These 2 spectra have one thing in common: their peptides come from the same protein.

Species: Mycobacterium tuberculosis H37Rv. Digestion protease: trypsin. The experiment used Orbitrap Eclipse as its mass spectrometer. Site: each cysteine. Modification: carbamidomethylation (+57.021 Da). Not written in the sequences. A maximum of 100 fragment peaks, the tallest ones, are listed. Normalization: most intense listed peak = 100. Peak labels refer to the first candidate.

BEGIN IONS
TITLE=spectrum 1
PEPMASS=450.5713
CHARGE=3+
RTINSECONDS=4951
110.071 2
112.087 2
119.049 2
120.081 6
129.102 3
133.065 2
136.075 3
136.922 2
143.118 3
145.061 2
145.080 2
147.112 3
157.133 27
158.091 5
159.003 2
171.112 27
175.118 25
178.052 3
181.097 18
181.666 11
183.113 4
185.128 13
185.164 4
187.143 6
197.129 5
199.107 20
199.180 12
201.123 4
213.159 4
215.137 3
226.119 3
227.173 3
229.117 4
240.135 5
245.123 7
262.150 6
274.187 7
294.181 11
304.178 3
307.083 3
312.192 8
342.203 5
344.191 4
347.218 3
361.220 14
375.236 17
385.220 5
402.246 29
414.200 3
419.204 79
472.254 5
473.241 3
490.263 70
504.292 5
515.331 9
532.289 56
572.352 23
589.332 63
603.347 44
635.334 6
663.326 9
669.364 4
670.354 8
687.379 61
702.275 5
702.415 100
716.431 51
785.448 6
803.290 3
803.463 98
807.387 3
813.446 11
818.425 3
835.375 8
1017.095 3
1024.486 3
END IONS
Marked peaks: 175.12 y1; 274.19 y2; 402.25 y3; 515.33 y4; 572.35 y5; 687.38 y6; 344.19 y6(2+); 818.43 y7; 304.18 b2; 419.20 b3; 532.29 b4; 663.33 b5; 835.38 b7; 158.09 y1-17; 385.22 y3-17; 670.35 y6-17; 504.29 a4; 635.33 a5; 807.39 a7; 414.20 int(N[+0.9840]GIQ); 112.09 immonium R-17; 120.08 immonium F
Top hit: RFDLMN[+0.9840]GIQVR
Est. probability: 0.99

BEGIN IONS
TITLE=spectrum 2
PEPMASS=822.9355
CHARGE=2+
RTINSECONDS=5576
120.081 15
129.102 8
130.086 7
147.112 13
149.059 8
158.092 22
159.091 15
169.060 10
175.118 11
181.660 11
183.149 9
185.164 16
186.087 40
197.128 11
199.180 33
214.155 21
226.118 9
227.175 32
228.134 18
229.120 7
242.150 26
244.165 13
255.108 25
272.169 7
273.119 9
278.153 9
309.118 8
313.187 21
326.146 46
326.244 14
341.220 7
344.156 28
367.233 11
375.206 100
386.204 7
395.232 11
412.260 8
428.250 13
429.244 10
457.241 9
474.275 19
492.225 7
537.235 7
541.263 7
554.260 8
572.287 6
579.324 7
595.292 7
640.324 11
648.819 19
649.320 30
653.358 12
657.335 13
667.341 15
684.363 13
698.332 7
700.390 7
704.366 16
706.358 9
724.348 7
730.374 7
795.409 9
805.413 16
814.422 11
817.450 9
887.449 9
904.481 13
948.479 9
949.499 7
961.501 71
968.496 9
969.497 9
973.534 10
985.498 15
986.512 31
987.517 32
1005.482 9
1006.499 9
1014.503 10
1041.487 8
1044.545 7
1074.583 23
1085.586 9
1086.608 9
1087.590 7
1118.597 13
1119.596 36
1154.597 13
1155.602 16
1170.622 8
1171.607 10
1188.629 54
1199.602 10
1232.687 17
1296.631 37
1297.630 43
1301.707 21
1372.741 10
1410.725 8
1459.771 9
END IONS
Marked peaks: 147.11 y1; 278.15 y2; 375.21 y3; 474.28 y4; 704.37 y6; 817.45 y7; 904.48 y8; 961.50 y9; 1074.58 y10; 1188.63 y11; 1301.71 y12; 1372.74 y13; 1459.77 y14; 186.09 b2; 273.12 b3; 344.16 b4; 457.24 b5; 684.36 b7; 1171.61 b12; 129.10 y1-18; 130.09 y1-17; 887.45 y8-17; 1170.62 y11-18; 169.06 b2-17; 255.11 b3-18; 326.15 b4-18; 554.26 b6-17; 667.34 b7-17; 158.09 a2; 429.24 a5; 814.42 prec-17(2+); 197.13 int(VP); 228.13 int(IN); 229.12 int(EV); 341.22 int(INL); 386.20 int(SAIN)
Top hit: NASAINLGSITEVPMK
Est. probability: 0.99

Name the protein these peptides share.
Possible iron-regulated short-chain dehydrogenase/reductase (Rv3224, O05842).

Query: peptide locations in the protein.
NASAINLGSITEVPMK (96-111), RFDLMNGIQVR (112-122).

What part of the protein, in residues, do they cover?
Coverage by residue: 27 of 282 (10%).